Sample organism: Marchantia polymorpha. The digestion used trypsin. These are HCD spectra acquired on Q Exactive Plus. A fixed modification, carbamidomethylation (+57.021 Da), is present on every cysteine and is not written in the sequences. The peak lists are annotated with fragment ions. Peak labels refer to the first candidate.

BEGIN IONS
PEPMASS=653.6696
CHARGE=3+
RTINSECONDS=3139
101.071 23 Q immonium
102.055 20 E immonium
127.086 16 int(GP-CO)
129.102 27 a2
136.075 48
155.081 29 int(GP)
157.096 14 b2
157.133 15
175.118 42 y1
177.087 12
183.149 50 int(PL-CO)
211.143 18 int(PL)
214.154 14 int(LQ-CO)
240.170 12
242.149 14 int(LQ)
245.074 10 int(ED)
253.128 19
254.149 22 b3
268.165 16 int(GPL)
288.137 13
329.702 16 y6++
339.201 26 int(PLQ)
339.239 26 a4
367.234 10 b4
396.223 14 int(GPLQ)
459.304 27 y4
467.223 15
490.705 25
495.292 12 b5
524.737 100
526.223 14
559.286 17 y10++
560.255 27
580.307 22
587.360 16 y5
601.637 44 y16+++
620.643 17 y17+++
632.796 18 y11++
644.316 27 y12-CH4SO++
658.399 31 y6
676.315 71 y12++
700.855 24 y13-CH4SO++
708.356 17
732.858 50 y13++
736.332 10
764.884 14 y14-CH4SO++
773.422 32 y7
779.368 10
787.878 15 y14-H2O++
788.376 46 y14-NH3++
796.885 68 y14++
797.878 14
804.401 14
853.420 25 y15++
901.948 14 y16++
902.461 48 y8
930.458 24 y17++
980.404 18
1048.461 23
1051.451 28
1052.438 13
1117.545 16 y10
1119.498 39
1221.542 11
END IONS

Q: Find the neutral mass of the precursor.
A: First m/z − 1.00728, then × 3: 1957.987 Da.

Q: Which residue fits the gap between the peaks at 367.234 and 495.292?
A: The gap equals 128.058 and corresponds to glutamine (Q), which has a residue mass of 128.059.

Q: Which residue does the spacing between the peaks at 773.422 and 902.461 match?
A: Gap of 129.039 observed, consistent with residue mass 129.043 for glutamate (E).

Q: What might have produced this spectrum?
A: VGPLQISM(ox)SQEDAQGVKR
Assignment confidence: very high, 99%